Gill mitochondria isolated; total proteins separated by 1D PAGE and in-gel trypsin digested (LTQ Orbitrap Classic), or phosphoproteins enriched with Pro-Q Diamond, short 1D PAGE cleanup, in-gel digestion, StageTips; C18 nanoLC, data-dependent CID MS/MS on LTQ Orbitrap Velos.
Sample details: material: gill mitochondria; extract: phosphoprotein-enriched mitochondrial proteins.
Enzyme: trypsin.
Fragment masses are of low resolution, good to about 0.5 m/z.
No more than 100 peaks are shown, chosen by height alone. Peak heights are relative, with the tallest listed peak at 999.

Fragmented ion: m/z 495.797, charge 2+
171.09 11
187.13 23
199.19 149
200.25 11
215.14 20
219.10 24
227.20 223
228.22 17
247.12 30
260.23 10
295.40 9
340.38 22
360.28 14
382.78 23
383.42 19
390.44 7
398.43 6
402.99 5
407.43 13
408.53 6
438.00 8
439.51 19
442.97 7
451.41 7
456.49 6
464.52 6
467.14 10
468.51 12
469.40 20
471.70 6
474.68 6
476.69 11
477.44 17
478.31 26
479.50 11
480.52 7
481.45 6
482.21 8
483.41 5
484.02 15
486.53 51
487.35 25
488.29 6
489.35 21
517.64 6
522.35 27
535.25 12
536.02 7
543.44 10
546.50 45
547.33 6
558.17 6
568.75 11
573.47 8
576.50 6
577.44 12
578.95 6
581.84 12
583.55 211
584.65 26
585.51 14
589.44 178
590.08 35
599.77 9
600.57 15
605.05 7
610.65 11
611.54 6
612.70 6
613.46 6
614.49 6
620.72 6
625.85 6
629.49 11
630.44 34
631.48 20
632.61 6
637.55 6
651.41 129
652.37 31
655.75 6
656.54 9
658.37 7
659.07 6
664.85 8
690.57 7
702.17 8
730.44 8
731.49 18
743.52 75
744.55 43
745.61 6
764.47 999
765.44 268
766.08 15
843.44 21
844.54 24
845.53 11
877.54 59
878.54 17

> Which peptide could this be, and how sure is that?
ILIEDFIK (confidence 99%)

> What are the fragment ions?
199.19 is a_2+; 227.20 is b_2+; 340.38 is b_3+; 382.78 is y_6++; 522.35 is y_4+; 651.41 is y_5+; 652.37 is y_5+ 13C; 764.47 is y_6+; 765.44 is y_6+ 13C; 844.54 is b_7+; 845.53 is b_7+ 13C; 877.54 is y_7+; 878.54 is y_7+ 13C

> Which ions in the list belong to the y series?
y4, y5, y6 and y7.

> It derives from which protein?
chitin synthase (A0A8W8N3M5), residues 678 to 685; it is shared, with other genes numbering 4.

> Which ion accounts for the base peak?
The signal at m/z 764.47 is annotated y_6+: the last 6 residues (IEDFIK), charge 1+.